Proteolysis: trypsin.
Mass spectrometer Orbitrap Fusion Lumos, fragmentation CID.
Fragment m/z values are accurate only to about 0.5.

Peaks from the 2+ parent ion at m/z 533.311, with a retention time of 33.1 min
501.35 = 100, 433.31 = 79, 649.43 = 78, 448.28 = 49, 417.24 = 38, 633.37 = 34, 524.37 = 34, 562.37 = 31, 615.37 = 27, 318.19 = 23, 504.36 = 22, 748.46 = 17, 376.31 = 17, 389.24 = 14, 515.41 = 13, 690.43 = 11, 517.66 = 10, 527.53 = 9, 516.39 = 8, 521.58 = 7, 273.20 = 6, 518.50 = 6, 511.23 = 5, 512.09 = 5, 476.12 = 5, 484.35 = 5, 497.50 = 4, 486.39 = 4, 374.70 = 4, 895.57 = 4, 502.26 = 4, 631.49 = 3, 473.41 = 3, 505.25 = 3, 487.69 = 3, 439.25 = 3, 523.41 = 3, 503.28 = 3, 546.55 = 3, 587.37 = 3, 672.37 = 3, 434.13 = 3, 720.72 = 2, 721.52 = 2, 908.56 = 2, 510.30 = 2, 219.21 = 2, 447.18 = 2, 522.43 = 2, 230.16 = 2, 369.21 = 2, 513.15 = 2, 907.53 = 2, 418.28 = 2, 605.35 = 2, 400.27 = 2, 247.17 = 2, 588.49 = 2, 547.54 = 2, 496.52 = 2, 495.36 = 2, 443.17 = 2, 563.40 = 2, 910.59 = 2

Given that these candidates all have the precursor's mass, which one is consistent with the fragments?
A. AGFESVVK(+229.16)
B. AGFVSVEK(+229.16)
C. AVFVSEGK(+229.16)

Choose C, AVFVSEGK(+229.16).

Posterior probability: 99%
Identified fragments: {"318.19": "b3", "376.31": "y1", "389.24": "a4", "417.24": "b4", "418.28": "b4 M+1", "433.31": "y2", "434.13": "y2 M+1", "448.28": "y6++", "486.39": "b5-H2O", "504.36": "b5", "505.25": "b5 M+1", "524.37": "parent-H2O++", "562.37": "y3", "563.40": "y3 M+1", "605.35": "a6", "615.37": "b6-H2O", "631.49": "y4-H2O", "633.37": "b6", "649.43": "y4", "672.37": "b7-H2O", "690.43": "b7", "748.46": "y5", "895.57": "y6"}